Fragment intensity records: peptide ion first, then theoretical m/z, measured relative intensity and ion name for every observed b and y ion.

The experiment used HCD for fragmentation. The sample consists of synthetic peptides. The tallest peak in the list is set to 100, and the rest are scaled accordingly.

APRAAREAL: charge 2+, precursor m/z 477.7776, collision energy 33
132.102=39% (y1) / 169.097=11% (b2) / 203.139=22% (y2) / 312.190=55% (b6^2+) / 325.198=21% (b3)
332.182=4% (y3) / 376.712=62% (b7^2+) / 393.733=30% (y7^2+) / 396.235=5% (b4) / 412.230=44% (b8^2+)
442.259=39% (y8^2+) / 467.272=10% (b5) / 488.283=5% (y4) / 559.320=24% (y5) / 630.357=100% (y6)
752.416=4% (b7) / 786.458=5% (y7)

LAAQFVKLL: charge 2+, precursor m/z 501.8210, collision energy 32
132.102=44% (y1) / 185.128=100% (b2) / 245.186=14% (y2) / 256.166=17% (b3) / 373.281=58% (y3)
374.242=5% (y6^2+) / 384.224=7% (b4) / 472.349=21% (y4) / 531.293=6% (b5) / 619.418=37% (y5)
630.361=8% (b6) / 747.476=8% (y6) / 758.456=20% (b7) / 818.513=27% (y7) / 871.540=6% (b8)
889.551=19% (y8)

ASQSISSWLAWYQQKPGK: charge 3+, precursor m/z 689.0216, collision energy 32
147.113=8% (y1) / 159.076=28% (b2) / 204.134=12% (y2) / 287.135=7% (b3) / 301.187=100% (y3)
374.167=15% (b4) / 424.735=7% (y7^2+) / 429.282=29% (y4) / 487.251=2% (b5) / 517.775=11% (y8^2+)
553.293=11% (y9^2+) / 557.341=18% (y5) / 609.835=12% (y10^2+) / 661.315=2% (b7) / 685.399=25% (y6)
702.875=14% (y11^2+) / 746.391=16% (y12^2+) / 789.907=52% (y13^2+) / 846.449=14% (y14^2+) / 848.462=63% (y7)
889.965=34% (y15^2+) / 931.465=2% (b16^2+) / 953.994=4% (y16^2+) / 1034.542=58% (y8) / 1105.579=63% (y9)
1218.663=23% (y10) / 1404.742=4% (y11) / 1491.774=3% (y12) / 1578.806=4% (y13)

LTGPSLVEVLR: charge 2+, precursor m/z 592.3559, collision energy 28
175.119=18% (y1) / 215.139=70% (b2) / 272.160=19% (b3) / 387.271=12% (y3) / 456.245=13% (b5)
456.779=70% (y8^2+) / 485.290=73% (y9^2+) / 516.314=33% (y4) / 535.814=52% (y10^2+) / 615.382=67% (y5)
728.466=21% (y6) / 815.499=15% (y7) / 912.551=41% (y8) / 969.573=100% (y9)

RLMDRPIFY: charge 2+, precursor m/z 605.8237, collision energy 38
182.081=24% (y1) / 270.192=9% (b2) / 329.150=42% (y2) / 336.684=22% (b5^2+) / 385.211=5% (b6^2+)
401.233=25% (b3) / 441.753=12% (b7^2+) / 515.287=16% (b8^2+) / 516.260=100% (b4) / 539.286=10% (y4)
672.361=7% (b5) / 695.388=52% (y5) / 810.414=12% (y6) / 941.455=40% (y7) / 1054.539=43% (y8)

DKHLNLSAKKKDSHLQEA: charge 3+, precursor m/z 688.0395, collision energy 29
244.129=41% (b2) / 347.156=15% (y3) / 381.188=11% (b3) / 460.240=6% (y4) / 494.272=14% (b4)
528.278=12% (y9^2+) / 568.333=23% (b10^2+) / 627.844=4% (y11^2+) / 632.380=9% (b11^2+) / 684.331=13% (y6)
689.894=10% (b12^2+) / 727.902=8% (y13^2+) / 784.923=21% (y14^2+) / 799.358=9% (y7) / 801.939=24% (b14^2+)
841.465=54% (y15^2+) / 858.481=48% (b15^2+) / 879.468=9% (b8) / 909.995=100% (y16^2+) / 922.510=17% (b16^2+)
927.453=13% (y8) / 1007.563=7% (b9)

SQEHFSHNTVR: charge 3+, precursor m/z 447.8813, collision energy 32
175.119=44% (y1) / 216.098=59% (b2) / 274.187=13% (y2) / 313.672=39% (y5^2+) / 357.188=18% (y6^2+)
375.235=51% (y3) / 427.183=9% (b7^2+) / 430.722=34% (y7^2+) / 482.199=5% (b4) / 484.204=5% (b8^2+)
489.278=100% (y4) / 499.252=52% (y8^2+) / 563.773=36% (y9^2+) / 626.337=31% (y5) / 629.268=6% (b5)
713.369=88% (y6) / 716.300=10% (b6) / 860.437=67% (y7)